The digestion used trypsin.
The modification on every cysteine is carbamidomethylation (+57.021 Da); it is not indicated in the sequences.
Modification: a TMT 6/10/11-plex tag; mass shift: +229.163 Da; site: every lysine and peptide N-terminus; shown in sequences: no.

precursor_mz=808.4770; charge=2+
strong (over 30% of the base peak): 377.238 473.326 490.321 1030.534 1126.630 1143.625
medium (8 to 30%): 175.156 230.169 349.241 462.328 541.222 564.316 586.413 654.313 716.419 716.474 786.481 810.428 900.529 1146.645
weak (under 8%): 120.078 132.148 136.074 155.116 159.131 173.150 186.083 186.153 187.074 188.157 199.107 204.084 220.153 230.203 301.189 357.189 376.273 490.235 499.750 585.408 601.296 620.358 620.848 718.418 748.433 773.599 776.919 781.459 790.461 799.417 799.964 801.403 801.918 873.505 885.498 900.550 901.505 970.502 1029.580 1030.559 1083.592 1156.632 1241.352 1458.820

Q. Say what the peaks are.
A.
* 376.27 = y(1) +K
* 473.33 = y(2) +P
* 586.41 = y(3) +I
* 900.53 = y(6) +GQE
* 1029.58 = y(7) +E
* 1126.63 = y(8) +P
* 620.36 = y(9)^2 +I
* 377.24 = b(1) +F
* 490.32 = b(2) +I
* 716.42 = b(4) +PE
* 901.51 = b(6) +GQ
* 1030.53 = b(7) +E
* 1143.63 = b(8) +I
* 349.24 = a(1)
* 462.33 = a(2)
* 873.51 = a(6)
* 799.96 = precursor-NH3^2
* 541.22 = int(PEGQE)
* 120.08 = imm(F)
* 230.17 = cleaved tag

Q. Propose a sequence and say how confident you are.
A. FIPEGQEIPK, 0.99

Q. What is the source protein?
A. peptide-methionine (R)-S-oxide reductase (HaLaN_26400, A0A6A0A668, Haematococcus lacustris), residues 144 to 153.

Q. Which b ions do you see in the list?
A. b1, b2, b4, b6, b7 and b8.

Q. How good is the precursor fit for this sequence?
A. The expected m/z is 808.4766, making the error +0.5 ppm.